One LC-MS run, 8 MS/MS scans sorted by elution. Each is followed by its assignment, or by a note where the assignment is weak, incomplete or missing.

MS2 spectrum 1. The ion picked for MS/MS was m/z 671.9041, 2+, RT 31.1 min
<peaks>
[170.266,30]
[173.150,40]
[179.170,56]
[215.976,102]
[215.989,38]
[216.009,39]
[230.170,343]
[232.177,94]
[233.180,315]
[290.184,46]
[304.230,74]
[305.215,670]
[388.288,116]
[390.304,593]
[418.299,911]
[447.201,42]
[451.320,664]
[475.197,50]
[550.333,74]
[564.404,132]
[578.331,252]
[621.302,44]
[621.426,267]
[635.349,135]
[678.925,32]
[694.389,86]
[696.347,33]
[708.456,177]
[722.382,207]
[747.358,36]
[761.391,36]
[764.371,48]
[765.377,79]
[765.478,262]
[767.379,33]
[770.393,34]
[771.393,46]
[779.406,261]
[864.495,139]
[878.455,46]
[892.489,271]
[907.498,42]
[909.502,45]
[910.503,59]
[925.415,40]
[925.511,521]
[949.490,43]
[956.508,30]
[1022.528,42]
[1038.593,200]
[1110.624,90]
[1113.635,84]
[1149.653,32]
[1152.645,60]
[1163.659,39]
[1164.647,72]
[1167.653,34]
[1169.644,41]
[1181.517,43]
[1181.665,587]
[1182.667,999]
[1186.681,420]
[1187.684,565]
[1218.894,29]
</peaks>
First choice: (+304.21)-IC(+57.02)GSGLK(+304.21)
Match probability: 99%
Other possibilities: none
PTMs: a TMTpro tag on the N-terminus, carbamidomethylation on C2 and a TMTpro tag on K7
Molecular formula: C46[13C]14H105N11[15N]4O16S
Theoretical neutral mass: 1341.7936 Da
Precursor mass error: +0.1 ppm
Explained intensity: 52%
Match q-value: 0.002
Measured neutral mass: 1341.794 Da
Ion assignments: 305.215 [tag ion], 390.304 [a1], 418.299 [b1], 451.320 [y1], 550.333 [a2], 564.404 [y2], 578.331 [b2], 621.426 [y3], 635.349 [b3], 694.389 [a4], 708.456 [y4], 722.382 [b4], 761.391 [b5-H2O], 765.478 [y5], 779.406 [b5], 864.495 [a6], 892.489 [b6], 907.498 [y6-H2O], 925.511 [y6]

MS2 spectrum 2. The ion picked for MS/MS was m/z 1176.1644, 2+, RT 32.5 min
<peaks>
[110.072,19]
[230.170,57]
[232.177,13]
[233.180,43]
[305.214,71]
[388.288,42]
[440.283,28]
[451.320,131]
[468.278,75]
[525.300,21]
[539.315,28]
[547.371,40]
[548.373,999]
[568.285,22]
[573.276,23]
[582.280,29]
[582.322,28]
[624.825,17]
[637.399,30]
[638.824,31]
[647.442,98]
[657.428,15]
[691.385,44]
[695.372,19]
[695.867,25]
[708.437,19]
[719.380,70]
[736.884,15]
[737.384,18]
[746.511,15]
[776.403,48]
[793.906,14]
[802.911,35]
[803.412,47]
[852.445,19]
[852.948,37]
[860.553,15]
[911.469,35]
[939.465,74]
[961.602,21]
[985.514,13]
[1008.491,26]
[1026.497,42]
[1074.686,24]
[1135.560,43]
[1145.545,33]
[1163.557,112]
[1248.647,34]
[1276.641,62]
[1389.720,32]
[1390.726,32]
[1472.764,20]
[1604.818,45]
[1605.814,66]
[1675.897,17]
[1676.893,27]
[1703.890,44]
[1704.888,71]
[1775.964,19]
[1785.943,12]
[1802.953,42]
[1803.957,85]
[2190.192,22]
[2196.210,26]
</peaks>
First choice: (+304.21)-YGGHGYSHILTNVVPK(+304.21) selected as M+1
Match probability: 99%
Other possibilities: none
PTMs: a TMTpro tag on the N-terminus and a TMTpro tag on K16
Molecular formula: C96[13C]14H170N24[15N]4O28
Theoretical neutral mass: 2349.3090 Da
Explained intensity: 88%
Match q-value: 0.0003
Measured neutral mass: 2350.314 Da (M+1 peak)
Ion assignments: 110.072 [Imm-H], 305.214 [tag ion], 440.283 [a1], 451.320 [y1], 468.278 [b1], 525.300 [b2], 548.373 [y2], 573.276 [b8-H2O^2], 582.280 [b8^2], 582.322 [b3], 638.824 [b9^2], 647.442 [y3], 691.385 [a4], 695.372 [b10^2], 695.867 [b10^2 isotope], 719.380 [b4], 736.884 [b11-H2O^2], 737.384 [b11-H2O^2 isotope], 746.511 [y4], 776.403 [b5], 793.906 [b12-H2O^2], 802.911 [b12^2], 803.412 [b12^2 isotope], 852.445 [b13^2], 852.948 [b13^2 isotope], 860.553 [y5], 911.469 [a6], 939.465 [b6], 961.602 [y6], 1008.491 [b7-H2O], 1026.497 [b7], 1074.686 [y7], 1135.560 [a8], 1145.545 [b8-H2O], 1163.557 [b8], 1248.647 [a9], 1276.641 [b9], 1389.720 [b10], 1390.726 [b10 isotope], 1472.764 [b11-H2O], 1604.818 [b12], 1605.814 [b12 isotope], 1675.897 [a13], 1676.893 [a13 isotope], 1703.890 [b13], 1704.888 [b13 isotope], 1802.953 [b14], 1803.957 [b14 isotope]

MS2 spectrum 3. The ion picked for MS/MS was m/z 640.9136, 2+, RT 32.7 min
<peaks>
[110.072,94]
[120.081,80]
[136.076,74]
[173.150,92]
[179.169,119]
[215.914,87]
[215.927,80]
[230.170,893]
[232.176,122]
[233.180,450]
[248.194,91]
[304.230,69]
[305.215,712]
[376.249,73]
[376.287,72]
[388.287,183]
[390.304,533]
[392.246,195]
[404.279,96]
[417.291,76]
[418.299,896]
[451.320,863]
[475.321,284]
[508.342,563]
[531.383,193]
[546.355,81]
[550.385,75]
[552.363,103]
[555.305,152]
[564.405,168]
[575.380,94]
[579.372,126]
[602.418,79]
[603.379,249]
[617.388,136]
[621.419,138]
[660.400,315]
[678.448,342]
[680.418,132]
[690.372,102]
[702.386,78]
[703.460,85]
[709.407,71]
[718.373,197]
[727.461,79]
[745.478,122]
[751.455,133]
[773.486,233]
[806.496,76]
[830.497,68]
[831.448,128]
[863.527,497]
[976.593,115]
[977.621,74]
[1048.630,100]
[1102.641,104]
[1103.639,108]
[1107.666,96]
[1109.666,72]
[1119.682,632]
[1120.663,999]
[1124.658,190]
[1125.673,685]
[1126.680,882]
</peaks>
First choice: (+304.21)-LGQGLGK(+304.21)
Match probability: 95%
Other possibilities: none
PTMs: a TMTpro tag on the N-terminus and a TMTpro tag on K7
Molecular formula: C45[13C]14H103N11[15N]4O15
Theoretical neutral mass: 1279.8109 Da
Precursor mass error: +1.4 ppm
Explained intensity: 37%
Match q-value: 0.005
Measured neutral mass: 1279.813 Da
Ion assignments: 305.215 [tag ion], 390.304 [a1], 418.299 [b1], 451.320 [y1], 475.321 [b2], 508.342 [y2], 575.380 [a3], 603.379 [b3], 660.400 [b4], 678.448 [y4], 773.486 [b5], 863.527 [y6]

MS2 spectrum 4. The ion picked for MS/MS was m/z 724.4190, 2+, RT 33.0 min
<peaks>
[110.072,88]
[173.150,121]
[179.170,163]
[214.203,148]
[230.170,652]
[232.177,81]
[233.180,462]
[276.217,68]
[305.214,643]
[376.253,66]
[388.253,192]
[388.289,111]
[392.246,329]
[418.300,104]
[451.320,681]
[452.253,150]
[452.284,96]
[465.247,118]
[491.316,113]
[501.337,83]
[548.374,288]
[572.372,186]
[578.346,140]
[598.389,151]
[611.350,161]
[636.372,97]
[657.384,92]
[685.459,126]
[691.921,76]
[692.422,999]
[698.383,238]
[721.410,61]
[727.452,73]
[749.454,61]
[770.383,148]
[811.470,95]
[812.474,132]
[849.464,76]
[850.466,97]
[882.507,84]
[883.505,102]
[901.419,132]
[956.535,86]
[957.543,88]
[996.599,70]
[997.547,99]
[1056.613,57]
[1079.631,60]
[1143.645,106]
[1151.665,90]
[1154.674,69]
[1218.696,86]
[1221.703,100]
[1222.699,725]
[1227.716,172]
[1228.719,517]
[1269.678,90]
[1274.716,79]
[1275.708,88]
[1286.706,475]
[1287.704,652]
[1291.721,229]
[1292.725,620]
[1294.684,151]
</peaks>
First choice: (+304.21)-M(+15.99)LALSC(+57.02)K(+304.21) selected as M+1
Match probability: 90%
Other possibilities: none
PTMs: a TMTpro tag on the N-terminus, oxidation on M1, carbamidomethylation on C6 and a TMTpro tag on K7
Molecular formula: C50[13C]14H113N11[15N]4O17S2
Theoretical neutral mass: 1445.8231 Da
Explained intensity: 31%
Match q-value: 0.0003
Measured neutral mass: 1446.823 Da (M+1 peak)
Ion assignments: 305.214 [tag ion], 451.320 [y1], 452.253 [b1], 501.337 [b2-CH4SO], 572.372 [b3-CH4SO], 611.350 [y2], 636.372 [b3], 685.459 [b4-CH4SO], 691.921 [precursor-CH4SO^2], 692.422 [precursor-CH4SO^2 isotope], 698.383 [y3], 749.454 [b4], 811.470 [y4], 812.474 [y4 isotope], 882.507 [y5], 883.505 [y5 isotope]

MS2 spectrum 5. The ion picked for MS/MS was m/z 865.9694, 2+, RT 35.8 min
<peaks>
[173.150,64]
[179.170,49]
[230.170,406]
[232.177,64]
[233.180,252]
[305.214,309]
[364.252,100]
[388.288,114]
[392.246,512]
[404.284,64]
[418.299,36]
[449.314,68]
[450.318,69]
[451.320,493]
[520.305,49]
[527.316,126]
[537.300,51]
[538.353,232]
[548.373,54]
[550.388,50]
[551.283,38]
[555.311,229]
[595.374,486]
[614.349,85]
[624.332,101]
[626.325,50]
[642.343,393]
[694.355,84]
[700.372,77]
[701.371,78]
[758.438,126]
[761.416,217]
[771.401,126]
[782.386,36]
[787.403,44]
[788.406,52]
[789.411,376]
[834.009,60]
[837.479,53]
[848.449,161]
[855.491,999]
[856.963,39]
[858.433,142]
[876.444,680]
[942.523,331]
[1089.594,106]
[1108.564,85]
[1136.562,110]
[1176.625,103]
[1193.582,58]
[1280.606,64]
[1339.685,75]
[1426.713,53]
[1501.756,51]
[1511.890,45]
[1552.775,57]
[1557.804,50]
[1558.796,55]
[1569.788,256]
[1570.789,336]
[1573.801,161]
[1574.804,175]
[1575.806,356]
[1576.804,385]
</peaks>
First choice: (+304.21)-SYSFSPYGSK(+304.21)
Match probability: 99%
Other possibilities: none
PTMs: a TMTpro tag on the N-terminus and a TMTpro tag on K10
Molecular formula: C68[13C]14H121N13[15N]4O23
Theoretical neutral mass: 1729.9172 Da
Precursor mass error: +4.1 ppm
Explained intensity: 64%
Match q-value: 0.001
Measured neutral mass: 1729.924 Da
Ion assignments: 305.214 [tag ion], 364.252 [a1], 392.246 [b1], 451.320 [y1], 527.316 [a2], 537.300 [b2-H2O], 538.353 [y2], 555.311 [b2], 595.374 [y3], 614.349 [a3], 624.332 [b3-H2O], 642.343 [b3], 758.438 [y4], 761.416 [a4], 771.401 [b4-H2O], 789.411 [b4], 837.479 [y5-H2O], 848.449 [a5], 855.491 [y5], 856.963 [precursor-H2O^2], 858.433 [b5-H2O], 876.444 [b5], 942.523 [y6], 1089.594 [y7], 1108.564 [a7], 1136.562 [b7], 1176.625 [y8], 1193.582 [b8], 1280.606 [b9], 1339.685 [y9]

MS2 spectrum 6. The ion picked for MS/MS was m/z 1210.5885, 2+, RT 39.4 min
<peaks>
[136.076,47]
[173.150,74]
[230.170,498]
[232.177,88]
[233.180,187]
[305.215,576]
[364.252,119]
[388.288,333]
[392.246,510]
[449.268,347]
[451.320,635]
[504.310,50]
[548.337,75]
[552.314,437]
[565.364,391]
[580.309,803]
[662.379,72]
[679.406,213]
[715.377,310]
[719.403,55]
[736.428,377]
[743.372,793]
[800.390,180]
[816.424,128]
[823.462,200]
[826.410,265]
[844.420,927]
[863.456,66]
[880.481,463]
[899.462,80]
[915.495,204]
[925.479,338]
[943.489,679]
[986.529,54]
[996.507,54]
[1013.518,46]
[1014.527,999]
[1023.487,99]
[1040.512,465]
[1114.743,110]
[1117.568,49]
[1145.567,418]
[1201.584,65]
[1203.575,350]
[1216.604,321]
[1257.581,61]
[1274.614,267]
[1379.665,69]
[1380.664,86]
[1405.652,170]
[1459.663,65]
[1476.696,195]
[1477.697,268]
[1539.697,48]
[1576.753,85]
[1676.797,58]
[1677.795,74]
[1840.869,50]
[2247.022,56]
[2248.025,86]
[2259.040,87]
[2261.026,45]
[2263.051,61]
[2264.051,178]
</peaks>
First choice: (+304.21)-SGMYTVAMAYC(+57.02)GSGNNK(+304.21) selected as M+1
Match probability: 99%
Other possibilities: none
PTMs: a TMTpro tag on the N-terminus, carbamidomethylation on C11 and a TMTpro tag on K17
Molecular formula: C90[13C]14H165N23[15N]4O32S3
Theoretical neutral mass: 2418.1627 Da
Explained intensity: 85%
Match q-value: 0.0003
Measured neutral mass: 2419.162 Da (M+1 peak)
Ion assignments: 136.076 [Imm-Y], 305.215 [tag ion], 364.252 [a1], 392.246 [b1], 449.268 [b2], 451.320 [y1], 548.337 [y2-NH3], 552.314 [a3], 565.364 [y2], 580.309 [b3], 662.379 [y3-NH3], 679.406 [y3], 715.377 [a4], 719.403 [y4-NH3], 736.428 [y4], 743.372 [b4], 816.424 [a5], 823.462 [y5], 826.410 [b5-H2O], 844.420 [b5], 863.456 [y6-NH3], 880.481 [y6], 915.495 [a6], 925.479 [b6-H2O], 943.489 [b6], 986.529 [a7], 996.507 [b7-H2O], 1014.527 [b7], 1023.487 [y7-NH3], 1040.512 [y7], 1117.568 [a8], 1145.567 [b8], 1201.584 [precursor-NH3^2], 1203.575 [y8], 1216.604 [b9], 1257.581 [y9-NH3], 1274.614 [y9], 1379.665 [b10], 1380.664 [b10 isotope], 1405.652 [y10], 1459.663 [y11-NH3], 1476.696 [y11], 1477.697 [y11 isotope], 1539.697 [b11], 1676.797 [y13], 1677.795 [y13 isotope]

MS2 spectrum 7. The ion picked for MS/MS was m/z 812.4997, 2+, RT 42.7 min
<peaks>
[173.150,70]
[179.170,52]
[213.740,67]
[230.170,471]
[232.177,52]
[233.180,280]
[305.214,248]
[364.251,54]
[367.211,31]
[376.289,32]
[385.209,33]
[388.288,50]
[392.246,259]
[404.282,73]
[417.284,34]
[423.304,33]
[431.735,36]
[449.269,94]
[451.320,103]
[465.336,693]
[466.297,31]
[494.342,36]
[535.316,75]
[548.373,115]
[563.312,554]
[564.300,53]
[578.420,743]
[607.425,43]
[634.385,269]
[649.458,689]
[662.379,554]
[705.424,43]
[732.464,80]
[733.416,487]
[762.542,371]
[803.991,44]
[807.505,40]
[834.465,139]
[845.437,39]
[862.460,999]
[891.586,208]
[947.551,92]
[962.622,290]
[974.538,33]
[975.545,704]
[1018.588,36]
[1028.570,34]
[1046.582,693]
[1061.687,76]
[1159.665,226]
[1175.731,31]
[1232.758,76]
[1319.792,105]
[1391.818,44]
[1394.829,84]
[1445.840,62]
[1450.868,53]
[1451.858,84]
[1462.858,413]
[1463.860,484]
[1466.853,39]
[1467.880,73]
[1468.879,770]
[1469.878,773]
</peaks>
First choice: unassigned
Measured neutral mass: 1622.985 Da

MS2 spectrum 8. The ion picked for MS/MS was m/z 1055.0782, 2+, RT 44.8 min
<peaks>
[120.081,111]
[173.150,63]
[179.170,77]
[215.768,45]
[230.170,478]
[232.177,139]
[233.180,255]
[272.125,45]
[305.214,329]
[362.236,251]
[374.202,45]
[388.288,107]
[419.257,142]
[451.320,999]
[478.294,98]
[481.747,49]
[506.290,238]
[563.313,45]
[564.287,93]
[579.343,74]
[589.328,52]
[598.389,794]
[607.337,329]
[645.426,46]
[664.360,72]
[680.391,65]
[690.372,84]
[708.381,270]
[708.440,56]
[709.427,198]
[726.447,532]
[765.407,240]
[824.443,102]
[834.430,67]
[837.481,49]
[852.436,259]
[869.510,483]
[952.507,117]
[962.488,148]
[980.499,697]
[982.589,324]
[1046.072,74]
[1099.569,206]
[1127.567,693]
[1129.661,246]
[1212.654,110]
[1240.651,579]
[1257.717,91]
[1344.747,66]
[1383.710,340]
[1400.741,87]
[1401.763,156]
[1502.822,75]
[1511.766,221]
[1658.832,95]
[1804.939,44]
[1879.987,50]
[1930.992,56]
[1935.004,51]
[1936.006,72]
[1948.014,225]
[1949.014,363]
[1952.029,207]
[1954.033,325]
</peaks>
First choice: (+304.21)-GGSTTGSQFLE(+14.02)QFK(+304.21)
Match probability: 90%
Other possibilities: none
PTMs: a TMTpro tag on the N-terminus, methylation on E11 and a TMTpro tag on K14
Molecular formula: C82[13C]14H151N19[15N]4O29
Theoretical neutral mass: 2108.1399 Da
Precursor mass error: +0.9 ppm
Explained intensity: 77%
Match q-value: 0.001
Measured neutral mass: 2108.142 Da
Ion assignments: 120.081 [Imm-F], 272.125 [E(+14.02)Q internal], 305.214 [tag ion], 362.236 [b1], 419.257 [b2], 451.320 [y1], 478.294 [a3], 506.290 [b3], 579.343 [a4], 589.328 [b4-H2O], 598.389 [y2], 607.337 [b4], 664.360 [y8-NH3^2], 680.391 [a5], 690.372 [b5-H2O], 708.381 [b5], 708.440 [y3-H2O], 709.427 [y3-NH3], 726.447 [y3], 765.407 [b6], 824.443 [a7], 834.430 [b7-H2O], 852.436 [b7], 869.510 [y4], 952.507 [a8], 962.488 [b8-H2O], 980.499 [b8], 982.589 [y5], 1046.072 [precursor-H2O^2], 1099.569 [a9], 1127.567 [b9], 1129.661 [y6], 1212.654 [a10], 1240.651 [b10], 1257.717 [y7], 1344.747 [y8], 1383.710 [b11], 1401.763 [y9], 1502.822 [y10], 1511.766 [b12], 1658.832 [b13]

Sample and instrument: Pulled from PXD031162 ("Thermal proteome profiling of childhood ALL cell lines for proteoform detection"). The sample analysed here came from Homo sapiens. Sample details: material: cells; health: childhood B cell precursor acute lymphoblastic leukemia; extract: soluble protein after heat treatment; fraction: 56. Protease: trypsin. Instrument: Q Exactive HF; fragmentation: HCD.